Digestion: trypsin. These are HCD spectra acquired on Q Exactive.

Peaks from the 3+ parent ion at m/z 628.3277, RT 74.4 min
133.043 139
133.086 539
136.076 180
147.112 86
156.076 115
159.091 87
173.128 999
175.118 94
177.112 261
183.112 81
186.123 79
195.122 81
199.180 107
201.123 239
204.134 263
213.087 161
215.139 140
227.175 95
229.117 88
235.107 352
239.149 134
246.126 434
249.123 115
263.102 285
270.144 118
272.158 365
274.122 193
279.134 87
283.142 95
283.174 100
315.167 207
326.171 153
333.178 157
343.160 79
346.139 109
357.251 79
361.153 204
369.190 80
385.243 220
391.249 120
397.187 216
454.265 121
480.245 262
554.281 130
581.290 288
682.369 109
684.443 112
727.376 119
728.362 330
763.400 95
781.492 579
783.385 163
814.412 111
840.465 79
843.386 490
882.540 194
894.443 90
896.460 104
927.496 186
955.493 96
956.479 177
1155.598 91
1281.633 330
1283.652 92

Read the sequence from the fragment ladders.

The precursor at m/z 628.3277, charge 3+, has a neutral mass of 1881.961 Da.

y ladder, starting at 19.018 for water plus a proton, read from the C-terminus:
y1 147.112: +128.094 = K
y2 204.134: +57.022 = G
y3 333.178: +129.044 = E
y4 480.245: +147.067 = F
y5 581.290: +101.045 = T
y6 728.362: +147.072 = F
y7 843.386: +115.024 = D
y8 956.479: +113.093 = L/I
y(n) 1281.633: +325.154 = a gap, not read here
The last y ion falls 601.34 short of MH+, which corresponds to a gap, not read here

b ladder (N-terminus first), start = proton (1.007):
b2 201.123: +200.116 = a gap that could be L/I + S, or T + V
b3 361.153: +160.030 = C(+57.02)
b(n) 814.412: +453.259 = a gap, not read here
b(n) 927.496: +113.084 = L/I
b(n) 1155.598: +228.102 = a gap that could be D + L/I, or E + V, or M + P, or N + N

Between the cleavages of b 361.153 and y 1281.633, by the precursor mass: 241.19 = a gap that could be K + L/I
Between the cleavages of b 814.412 and y 1281.633, by the precursor mass: 212.07 = a gap that could be D + P

Together the steps give (200.116 Da)C(+57.02)(241.19 Da)(212.07 Da)LLDFTFEGK, with each open stretch written as its mass. Leu and Ile weigh the same, so both are written L.

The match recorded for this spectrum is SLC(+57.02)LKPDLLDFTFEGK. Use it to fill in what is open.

200.116 Da is SL, whose residues add up to 200.116.
241.19 Da is LK, whose residues add up to 241.179.
212.07 Da is PD, whose residues add up to 212.080.
Whole peptide: calculated 1881.955 Da, measured 1881.961.

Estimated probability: 0.99
Peak annotations: 133.043 (Imm-C(cam)); 147.112 (y1); 173.128 (a2); 183.112 (b2-H2O); 186.123 (y2-H2O); 201.123 (b2); 204.134 (y2); 315.167 (y3-H2O); 326.171 (int. PDL); 333.178 (y3); 361.153 (b3); 454.265 (int. LKPD); 480.245 (y4); 554.281 (int. PDLLD); 581.290 (y5); 728.362 (y6); 814.412 (b7); 843.386 (y7); 927.496 (b8); 956.479 (y8); 1155.598 (b10); 1281.633 (y11)